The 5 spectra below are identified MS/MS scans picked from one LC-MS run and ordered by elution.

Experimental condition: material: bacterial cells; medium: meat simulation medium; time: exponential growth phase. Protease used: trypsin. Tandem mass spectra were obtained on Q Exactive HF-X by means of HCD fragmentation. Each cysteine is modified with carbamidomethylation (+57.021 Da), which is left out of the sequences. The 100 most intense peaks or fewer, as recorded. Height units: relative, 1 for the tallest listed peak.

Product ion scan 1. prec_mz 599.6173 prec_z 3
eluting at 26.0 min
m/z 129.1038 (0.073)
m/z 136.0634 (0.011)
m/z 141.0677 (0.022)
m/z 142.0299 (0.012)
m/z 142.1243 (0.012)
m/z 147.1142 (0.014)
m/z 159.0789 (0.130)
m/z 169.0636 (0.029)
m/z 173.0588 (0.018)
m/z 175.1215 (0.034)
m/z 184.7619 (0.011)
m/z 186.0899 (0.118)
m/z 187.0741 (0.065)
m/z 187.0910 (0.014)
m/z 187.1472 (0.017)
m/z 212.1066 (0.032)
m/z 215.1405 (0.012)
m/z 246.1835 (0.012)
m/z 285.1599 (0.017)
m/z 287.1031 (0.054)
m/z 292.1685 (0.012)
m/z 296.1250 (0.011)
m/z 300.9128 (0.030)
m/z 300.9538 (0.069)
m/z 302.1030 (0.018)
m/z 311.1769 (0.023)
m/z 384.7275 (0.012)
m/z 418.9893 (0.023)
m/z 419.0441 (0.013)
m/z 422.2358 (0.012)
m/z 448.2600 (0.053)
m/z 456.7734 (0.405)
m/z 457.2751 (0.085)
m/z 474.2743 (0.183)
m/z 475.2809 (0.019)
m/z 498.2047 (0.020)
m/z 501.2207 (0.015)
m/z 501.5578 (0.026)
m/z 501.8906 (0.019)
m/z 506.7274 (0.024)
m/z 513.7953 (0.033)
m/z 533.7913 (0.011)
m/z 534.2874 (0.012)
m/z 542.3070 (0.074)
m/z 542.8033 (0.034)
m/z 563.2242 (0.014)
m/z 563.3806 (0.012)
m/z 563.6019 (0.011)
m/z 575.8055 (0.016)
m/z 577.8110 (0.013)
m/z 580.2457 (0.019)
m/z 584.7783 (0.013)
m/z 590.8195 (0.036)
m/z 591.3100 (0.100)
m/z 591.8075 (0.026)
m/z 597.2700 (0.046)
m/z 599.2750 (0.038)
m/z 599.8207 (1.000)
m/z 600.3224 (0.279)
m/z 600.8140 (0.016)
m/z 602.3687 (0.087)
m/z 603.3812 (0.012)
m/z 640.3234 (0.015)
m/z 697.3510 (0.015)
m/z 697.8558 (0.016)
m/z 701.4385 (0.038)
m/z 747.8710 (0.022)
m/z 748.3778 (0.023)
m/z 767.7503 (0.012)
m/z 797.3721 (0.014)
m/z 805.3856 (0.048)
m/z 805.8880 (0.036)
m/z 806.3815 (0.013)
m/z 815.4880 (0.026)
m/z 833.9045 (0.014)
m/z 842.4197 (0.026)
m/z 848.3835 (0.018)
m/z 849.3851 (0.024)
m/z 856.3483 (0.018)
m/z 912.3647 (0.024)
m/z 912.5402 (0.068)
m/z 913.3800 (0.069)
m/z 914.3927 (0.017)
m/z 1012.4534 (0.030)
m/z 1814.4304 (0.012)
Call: DADTNEYKQQENNVK with an M+1 precursor (prob. 99%)
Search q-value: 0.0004 | Source protein: ERF family protein (MX635_08370, A0A4R9CKF2)
Peak labels: 474.27 = y4 | 159.08 = a2 | 129.10 = y1-18 | 187.07 = b2 | 805.39 = y13(2+) | 597.27 = b10(2+) | 805.89 = y13(2+) iso1 | 169.06 = b2-18 | 842.42 = y7-17 | 748.38 = y12(2+) iso1 | 747.87 = y12(2+) | 475.28 = y4 iso1 | 302.10 = b3 | 697.86 = y11(2+) iso1 | 575.81 = y9(2+) | 640.32 = y10(2+) | 697.35 = y11(2+) | 147.11 = y1 | 246.18 = y2

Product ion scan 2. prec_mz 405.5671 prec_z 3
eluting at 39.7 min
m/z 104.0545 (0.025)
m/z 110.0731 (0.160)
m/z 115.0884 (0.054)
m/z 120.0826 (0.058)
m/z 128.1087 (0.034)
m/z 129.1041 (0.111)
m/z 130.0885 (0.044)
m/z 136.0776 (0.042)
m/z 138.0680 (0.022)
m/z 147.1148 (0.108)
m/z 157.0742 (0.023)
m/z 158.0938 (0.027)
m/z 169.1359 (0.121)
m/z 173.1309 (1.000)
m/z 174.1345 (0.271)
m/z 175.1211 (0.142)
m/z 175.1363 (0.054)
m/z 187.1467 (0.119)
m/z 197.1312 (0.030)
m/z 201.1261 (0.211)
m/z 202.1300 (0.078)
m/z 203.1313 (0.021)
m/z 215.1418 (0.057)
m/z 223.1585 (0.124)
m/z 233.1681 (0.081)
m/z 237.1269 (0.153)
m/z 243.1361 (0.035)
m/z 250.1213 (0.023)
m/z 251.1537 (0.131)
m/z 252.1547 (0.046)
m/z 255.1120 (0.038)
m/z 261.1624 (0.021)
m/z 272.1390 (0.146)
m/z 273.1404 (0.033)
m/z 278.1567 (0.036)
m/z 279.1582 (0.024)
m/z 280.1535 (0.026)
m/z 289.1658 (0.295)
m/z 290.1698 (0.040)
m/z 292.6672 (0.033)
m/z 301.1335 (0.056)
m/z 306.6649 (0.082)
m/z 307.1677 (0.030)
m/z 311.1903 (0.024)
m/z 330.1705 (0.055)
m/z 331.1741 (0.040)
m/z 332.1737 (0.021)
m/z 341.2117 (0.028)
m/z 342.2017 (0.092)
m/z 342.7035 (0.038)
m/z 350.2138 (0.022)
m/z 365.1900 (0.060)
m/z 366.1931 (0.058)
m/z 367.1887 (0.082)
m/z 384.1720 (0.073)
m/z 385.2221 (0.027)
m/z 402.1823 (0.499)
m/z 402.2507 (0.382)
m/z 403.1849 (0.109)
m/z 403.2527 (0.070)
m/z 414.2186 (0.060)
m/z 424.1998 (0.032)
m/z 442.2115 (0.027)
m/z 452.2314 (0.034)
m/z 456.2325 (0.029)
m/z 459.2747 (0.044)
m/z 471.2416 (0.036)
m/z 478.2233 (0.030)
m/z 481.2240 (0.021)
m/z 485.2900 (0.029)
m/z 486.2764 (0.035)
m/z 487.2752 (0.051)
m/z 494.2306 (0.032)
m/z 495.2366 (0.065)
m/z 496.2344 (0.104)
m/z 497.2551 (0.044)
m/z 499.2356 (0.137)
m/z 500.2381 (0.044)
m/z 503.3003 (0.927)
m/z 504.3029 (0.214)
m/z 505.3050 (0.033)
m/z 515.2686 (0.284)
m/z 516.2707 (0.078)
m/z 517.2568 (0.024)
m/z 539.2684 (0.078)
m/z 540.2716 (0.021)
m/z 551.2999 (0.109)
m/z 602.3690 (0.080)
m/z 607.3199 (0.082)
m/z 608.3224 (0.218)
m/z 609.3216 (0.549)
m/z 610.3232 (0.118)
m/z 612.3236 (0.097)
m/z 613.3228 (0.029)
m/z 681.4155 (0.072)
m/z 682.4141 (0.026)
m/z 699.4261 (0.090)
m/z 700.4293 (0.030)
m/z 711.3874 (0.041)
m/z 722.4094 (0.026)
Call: TYHIPVTINR with an M+1 precursor (prob. 99%)
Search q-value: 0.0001 | Source protein: Glutamate-1-semialdehyde 2,1-aminomutase (hemL, A0A7Z8CYI1)
Peak labels: 173.13 = VT-28 internal | 503.30 = y4 | 402.18 = b3 | 402.25 = y3 | 289.17 = y2 | 515.27 = b4 | 174.13 = VT-28 internal iso1 | 504.30 = y4 iso1 | 201.13 = VT internal | 110.07 = immonium H | 237.13 = a2 | 272.14 = y2-17 | 175.12 = y1 | 251.15 = HI internal | 223.16 = HI-28 internal | 169.14 = PV-28 internal | 187.15 = TI-28 internal | 403.18 = b3 iso1 | 612.32 = b5 | 699.43 = y6 | 306.66 = b5(2+) | 602.37 = y5 | 516.27 = b4 iso1 | 202.13 = VT internal iso1 | 384.17 = b3-18 | 681.42 = y6-18 | 403.25 = y3 iso1 | 414.22 = YHI internal | 215.14 = TI internal | 301.13 = YH internal | 175.14 = VT-28 internal iso2 | 487.28 = a4 | 252.15 = HI internal iso1 | 497.26 = b4-18 | 136.08 = immonium Y | 711.39 = b6 | 290.17 = y2 iso1 | 486.28 = y4-17 | 505.31 = y4 iso2 | 273.14 = YH-28 internal | 700.43 = y6 iso1 | 307.17 = b5(2+) iso1 | 197.13 = PV internal | 485.29 = y4-18 | 613.32 = b5 iso1 | 341.21 = y6-18(2+) | 385.22 = y3-17 | 158.09 = y1-17 | 682.41 = y6-18 iso1 | 350.21 = y6(2+) | 203.13 = VT internal iso2

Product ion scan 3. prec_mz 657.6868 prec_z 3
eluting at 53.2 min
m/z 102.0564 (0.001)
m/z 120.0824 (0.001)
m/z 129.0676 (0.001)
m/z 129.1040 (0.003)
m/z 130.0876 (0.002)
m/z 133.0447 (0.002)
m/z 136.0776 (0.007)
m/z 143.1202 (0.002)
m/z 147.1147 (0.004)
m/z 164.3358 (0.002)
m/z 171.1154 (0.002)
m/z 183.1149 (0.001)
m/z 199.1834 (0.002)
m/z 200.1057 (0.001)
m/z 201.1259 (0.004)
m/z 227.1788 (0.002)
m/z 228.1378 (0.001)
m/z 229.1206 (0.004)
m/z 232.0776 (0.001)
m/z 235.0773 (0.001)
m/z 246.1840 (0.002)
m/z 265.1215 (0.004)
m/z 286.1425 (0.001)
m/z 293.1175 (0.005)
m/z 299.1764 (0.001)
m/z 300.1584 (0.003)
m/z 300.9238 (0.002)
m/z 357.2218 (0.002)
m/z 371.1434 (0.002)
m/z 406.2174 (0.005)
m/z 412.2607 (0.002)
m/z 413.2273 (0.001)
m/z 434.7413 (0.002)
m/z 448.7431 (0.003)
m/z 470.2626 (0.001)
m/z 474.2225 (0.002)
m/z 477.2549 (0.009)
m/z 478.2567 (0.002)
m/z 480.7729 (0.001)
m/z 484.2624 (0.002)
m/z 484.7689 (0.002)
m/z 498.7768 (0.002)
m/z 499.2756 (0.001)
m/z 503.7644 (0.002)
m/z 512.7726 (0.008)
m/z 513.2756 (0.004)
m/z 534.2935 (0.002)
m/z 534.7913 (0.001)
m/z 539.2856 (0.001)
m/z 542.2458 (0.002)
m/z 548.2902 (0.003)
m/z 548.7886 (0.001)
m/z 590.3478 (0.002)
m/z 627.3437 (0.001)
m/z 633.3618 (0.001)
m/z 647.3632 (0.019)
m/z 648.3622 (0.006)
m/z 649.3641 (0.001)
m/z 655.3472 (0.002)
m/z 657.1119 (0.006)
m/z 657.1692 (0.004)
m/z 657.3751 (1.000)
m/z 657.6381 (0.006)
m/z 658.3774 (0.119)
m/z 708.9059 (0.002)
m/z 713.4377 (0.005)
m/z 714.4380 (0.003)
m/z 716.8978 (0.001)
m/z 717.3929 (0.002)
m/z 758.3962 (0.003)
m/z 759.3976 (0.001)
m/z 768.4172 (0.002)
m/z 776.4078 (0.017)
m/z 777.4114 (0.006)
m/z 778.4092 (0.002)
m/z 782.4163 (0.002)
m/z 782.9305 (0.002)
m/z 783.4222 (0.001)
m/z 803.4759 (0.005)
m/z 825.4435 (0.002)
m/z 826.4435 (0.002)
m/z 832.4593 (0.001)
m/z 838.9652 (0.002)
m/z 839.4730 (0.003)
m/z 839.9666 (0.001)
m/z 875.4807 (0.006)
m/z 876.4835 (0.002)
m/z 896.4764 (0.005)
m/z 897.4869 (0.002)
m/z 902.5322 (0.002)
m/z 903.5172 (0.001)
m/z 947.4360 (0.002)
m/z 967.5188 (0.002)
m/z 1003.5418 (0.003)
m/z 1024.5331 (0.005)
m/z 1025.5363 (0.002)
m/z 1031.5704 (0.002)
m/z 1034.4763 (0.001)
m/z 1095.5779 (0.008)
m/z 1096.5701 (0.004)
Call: SM[Oxidation]IGHLLGAAGAVEGIACVK with an M+1 precursor (prob. 98%)
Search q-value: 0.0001 | Source protein: 3-oxoacyl-[acyl-carrier-protein] synthase 2 (fabF, A0A2R7ZZI3)
Peak labels: 647.36 = y6 | 776.41 = y7 | 477.25 = y4 | 512.77 = b11(2+) | 1095.58 = b12 | 777.41 = y7 iso1 | 875.48 = y8 | 648.36 = y6 iso1 | 406.22 = y3 | 1024.53 = b11 | 896.48 = b9 | 201.13 = VE-28 internal | 513.28 = b11(2+) iso1 | 147.11 = y1 | 229.12 = VE internal | 758.40 = y7-18 | 1003.54 = y10 | 448.74 = b9(2+) | 548.29 = b12(2+) | 129.10 = y1-18 | 300.16 = AVE internal | 199.18 = LL-28 internal | 590.35 = y5 | 782.93 = b17(2+) | 768.42 = b7 | 503.76 = b11-18(2+) | 1025.54 = b11 iso1 | 143.12 = IG-28 internal | 484.26 = b10(2+) | 876.48 = y8 iso1 | 171.12 = IG internal | 484.77 = b10(2+) iso1 | 130.09 = y1-17 | 967.52 = b10 | 825.44 = b8 | 133.04 = immonium C(cam) | 542.25 = b5 | 227.18 = LL internal | 1031.57 = b12-64 | 826.44 = b8 iso1 | 778.41 = y7 iso2 | 897.49 = b9 iso1 | 478.26 = y4 iso1 | 246.18 = y2 | 903.52 = b10-64 | 129.07 = GA internal | 228.14 = GAV internal | 200.11 = GAA internal | 649.36 = y6 iso2 | 102.06 = immonium E | 539.29 = b12-18(2+) | 413.23 = b8(2+) | 548.79 = b12(2+) iso1 | 759.40 = y7-18 iso1 | 235.08 = b2 | 232.08 = AC internal | 286.14 = VEG internal | 299.18 = AGAV internal

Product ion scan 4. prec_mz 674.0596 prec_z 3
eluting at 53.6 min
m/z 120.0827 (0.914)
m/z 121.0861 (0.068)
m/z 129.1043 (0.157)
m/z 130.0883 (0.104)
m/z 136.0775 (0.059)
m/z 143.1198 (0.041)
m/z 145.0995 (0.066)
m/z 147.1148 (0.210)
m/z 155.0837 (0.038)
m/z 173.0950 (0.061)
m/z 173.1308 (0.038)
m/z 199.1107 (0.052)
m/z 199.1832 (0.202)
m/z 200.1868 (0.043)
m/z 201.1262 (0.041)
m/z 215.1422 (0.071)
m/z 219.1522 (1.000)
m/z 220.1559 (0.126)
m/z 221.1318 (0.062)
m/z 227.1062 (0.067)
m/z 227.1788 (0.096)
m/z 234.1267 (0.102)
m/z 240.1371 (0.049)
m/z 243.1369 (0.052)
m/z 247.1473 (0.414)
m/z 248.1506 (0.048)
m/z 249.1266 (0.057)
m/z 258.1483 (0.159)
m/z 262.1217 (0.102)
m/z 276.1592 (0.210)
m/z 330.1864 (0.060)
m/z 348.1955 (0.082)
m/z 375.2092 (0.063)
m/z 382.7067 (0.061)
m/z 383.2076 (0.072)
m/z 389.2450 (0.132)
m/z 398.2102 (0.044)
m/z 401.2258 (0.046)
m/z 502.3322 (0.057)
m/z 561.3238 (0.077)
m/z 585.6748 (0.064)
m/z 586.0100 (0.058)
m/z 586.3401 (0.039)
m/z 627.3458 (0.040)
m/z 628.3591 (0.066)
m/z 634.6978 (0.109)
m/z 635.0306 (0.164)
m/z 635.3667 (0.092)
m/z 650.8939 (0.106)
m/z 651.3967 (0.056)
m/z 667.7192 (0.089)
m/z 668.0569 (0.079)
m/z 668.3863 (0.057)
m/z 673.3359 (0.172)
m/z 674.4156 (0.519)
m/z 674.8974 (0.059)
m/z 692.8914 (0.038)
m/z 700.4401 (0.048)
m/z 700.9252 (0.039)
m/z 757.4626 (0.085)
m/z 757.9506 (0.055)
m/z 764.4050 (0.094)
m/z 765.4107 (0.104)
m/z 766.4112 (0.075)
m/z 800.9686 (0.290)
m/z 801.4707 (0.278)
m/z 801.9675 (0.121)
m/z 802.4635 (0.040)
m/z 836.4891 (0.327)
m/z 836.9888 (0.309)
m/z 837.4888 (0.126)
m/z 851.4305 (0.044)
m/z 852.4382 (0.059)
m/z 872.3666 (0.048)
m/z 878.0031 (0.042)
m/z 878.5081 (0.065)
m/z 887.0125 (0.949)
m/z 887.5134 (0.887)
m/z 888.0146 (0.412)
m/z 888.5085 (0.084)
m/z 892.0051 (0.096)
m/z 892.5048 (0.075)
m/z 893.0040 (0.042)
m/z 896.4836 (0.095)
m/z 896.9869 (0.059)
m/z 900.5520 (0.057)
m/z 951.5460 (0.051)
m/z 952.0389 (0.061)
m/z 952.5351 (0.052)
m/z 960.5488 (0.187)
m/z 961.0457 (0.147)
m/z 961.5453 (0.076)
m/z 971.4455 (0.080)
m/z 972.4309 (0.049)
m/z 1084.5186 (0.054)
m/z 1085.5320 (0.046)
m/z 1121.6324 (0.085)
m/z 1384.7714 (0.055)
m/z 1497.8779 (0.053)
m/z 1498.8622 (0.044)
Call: VFTASNVMIRPSTILIEK with an M+1 precursor (prob. 99%)
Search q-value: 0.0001 | Source protein: Quaternary amine transport ATP-binding protein (CKN69_11000, A0A2R8A0R0)
Peak labels: 219.15 = a2 | 887.01 = y16(2+) | 120.08 = immonium F | 887.51 = y16(2+) iso1 | 247.15 = b2 | 888.01 = y16(2+) iso2 | 836.49 = y15(2+) | 836.99 = y15(2+) iso1 | 800.97 = y14(2+) | 801.47 = y14(2+) iso1 | 276.16 = y2 | 147.11 = y1 | 199.18 = IL-28 internal | 960.55 = y17(2+) | 258.15 = y2-18 | 129.10 = y1-18 | 961.05 = y17(2+) iso1 | 389.25 = y3 | 837.49 = y15(2+) iso2 | 220.16 = a2 iso1 | 801.97 = y14(2+) iso2 | 650.89 = y11(2+) | 130.09 = y1-17 | 227.18 = IL internal | 667.72 = parent-18(3+) | 888.51 = y16(2+) iso3 | 348.20 = b3 | 668.06 = parent-18(3+) iso1 | 961.55 = y17(2+) iso2 | 215.14 = TI internal | 121.09 = immonium F iso1 | 145.10 = TA-28 internal | 878.51 = y16-18(2+) iso1 | 221.13 = FT-28 internal | 173.10 = TA internal | 330.19 = b3-18 | 900.55 = y8 | 668.39 = parent-18(3+) iso2 | 502.33 = y4 | 249.13 = FT internal | 651.40 = y11(2+) iso1 | 243.14 = IE internal | 951.55 = y17-18(2+) | 248.15 = b2 iso1 | 401.23 = b4-18 | 200.19 = IL-28 internal iso1 | 878.00 = y16-18(2+) | 802.46 = y14(2+) iso3 | 155.08 = TA-18 internal

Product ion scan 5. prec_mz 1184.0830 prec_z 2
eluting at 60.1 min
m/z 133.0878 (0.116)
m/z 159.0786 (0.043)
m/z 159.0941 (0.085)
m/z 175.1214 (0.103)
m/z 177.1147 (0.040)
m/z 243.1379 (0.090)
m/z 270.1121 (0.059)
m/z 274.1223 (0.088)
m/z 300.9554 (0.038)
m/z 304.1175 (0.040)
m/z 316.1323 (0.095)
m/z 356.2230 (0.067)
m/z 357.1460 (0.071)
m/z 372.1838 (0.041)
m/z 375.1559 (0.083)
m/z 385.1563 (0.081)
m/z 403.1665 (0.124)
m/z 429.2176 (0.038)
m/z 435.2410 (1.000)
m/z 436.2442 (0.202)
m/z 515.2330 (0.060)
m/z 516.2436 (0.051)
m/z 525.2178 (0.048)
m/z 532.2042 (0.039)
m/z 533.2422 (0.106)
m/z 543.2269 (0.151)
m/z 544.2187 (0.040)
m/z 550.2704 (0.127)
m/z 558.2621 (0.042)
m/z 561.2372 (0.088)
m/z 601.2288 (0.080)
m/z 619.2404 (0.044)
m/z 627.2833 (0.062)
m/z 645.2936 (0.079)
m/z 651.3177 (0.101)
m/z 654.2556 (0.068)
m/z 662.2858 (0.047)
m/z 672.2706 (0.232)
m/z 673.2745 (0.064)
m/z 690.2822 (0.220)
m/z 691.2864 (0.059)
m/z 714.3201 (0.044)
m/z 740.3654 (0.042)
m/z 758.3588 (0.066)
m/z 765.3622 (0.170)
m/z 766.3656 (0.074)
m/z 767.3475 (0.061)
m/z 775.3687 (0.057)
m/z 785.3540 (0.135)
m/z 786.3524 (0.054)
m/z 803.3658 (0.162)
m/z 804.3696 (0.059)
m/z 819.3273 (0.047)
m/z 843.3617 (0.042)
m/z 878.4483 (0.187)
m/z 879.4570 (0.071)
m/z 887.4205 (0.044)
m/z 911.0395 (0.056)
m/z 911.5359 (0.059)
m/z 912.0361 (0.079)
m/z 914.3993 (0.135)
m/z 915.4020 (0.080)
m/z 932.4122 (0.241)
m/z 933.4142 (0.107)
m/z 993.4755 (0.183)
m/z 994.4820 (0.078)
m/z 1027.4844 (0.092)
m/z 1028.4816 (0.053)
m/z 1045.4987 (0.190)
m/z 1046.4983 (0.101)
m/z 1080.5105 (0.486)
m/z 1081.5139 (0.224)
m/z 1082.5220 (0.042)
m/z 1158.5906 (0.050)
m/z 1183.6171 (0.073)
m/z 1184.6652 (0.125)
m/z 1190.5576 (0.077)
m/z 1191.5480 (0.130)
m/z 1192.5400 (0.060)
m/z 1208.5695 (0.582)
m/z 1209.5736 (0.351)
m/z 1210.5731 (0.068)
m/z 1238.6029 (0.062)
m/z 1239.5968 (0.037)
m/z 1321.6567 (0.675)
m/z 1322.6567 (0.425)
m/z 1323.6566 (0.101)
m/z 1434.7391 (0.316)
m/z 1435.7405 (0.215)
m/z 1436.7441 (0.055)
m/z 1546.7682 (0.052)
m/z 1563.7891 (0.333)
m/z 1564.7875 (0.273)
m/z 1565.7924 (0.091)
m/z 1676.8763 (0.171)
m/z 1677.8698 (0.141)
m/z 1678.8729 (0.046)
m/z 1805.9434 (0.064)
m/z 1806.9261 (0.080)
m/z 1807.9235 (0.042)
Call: ASESWEIEIIQSDLNTDPYR with an M+1 precursor (prob. 99%)
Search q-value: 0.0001 | Source protein: GTP cyclohydrolase 1 type 2 homolog (CKN69_09840, A0A7Z8CXW9)
Peak labels: 435.24 = y3 | 1321.66 = y11 | 1208.57 = y10 | 1080.51 = y9 | 1322.66 = y11 iso1 | 1209.57 = y10 iso1 | 1563.79 = y13 | 1434.74 = y12 | 1564.79 = y13 iso1 | 932.41 = b8 | 672.27 = b6-18 | 1081.51 = y9 iso1 | 690.28 = b6 | 1435.74 = y12 iso1 | 436.24 = y3 iso1 | 1045.50 = b9 | 878.45 = y7 | 993.48 = y8 | 1676.88 = y14 | 765.36 = y6 | 803.37 = b7 | 543.23 = b5-18 | 1677.87 = y14 iso1 | 785.35 = b7-18 | 914.40 = b8-18 | 1191.55 = y10-17 | 550.27 = y4 | 403.17 = ESW internal | 933.41 = b8 iso1 | 533.24 = y4-17 | 175.12 = y1 | 651.32 = y5 | 1046.50 = b9 iso1 | 1323.66 = y11 iso2 | 316.13 = WE internal | 1027.48 = b9-18 | 1565.79 = y13 iso2 | 243.14 = EI internal | 274.12 = SW internal | 561.24 = b5 | 159.09 = immonium W | 375.16 = b4 | 385.16 = ESW-18 internal | 915.40 = b8-18 iso1 | 994.48 = y8 iso1 | 1190.56 = y10-18 | 766.37 = y6 iso1 | 357.15 = b4-18 | 879.46 = y7 iso1 | 1210.57 = y10 iso2 | 356.22 = IEI internal | 673.27 = b6-18 iso1 | 270.11 = b3-18 | 691.29 = b6 iso1 | 804.37 = b7 iso1 | 775.37 = a7 | 1436.74 = y12 iso2 | 786.35 = b7-18 iso1 | 1028.48 = b9-18 iso1 | 1546.77 = y13-17 | 1158.59 = b10 | 662.29 = a6 | 1678.87 = y14 iso2 | 159.08 = b2 | 1082.52 = y9 iso2 | 558.26 = WEIE internal | 372.18 = EIE internal | 304.12 = SES internal | 429.22 = WEI internal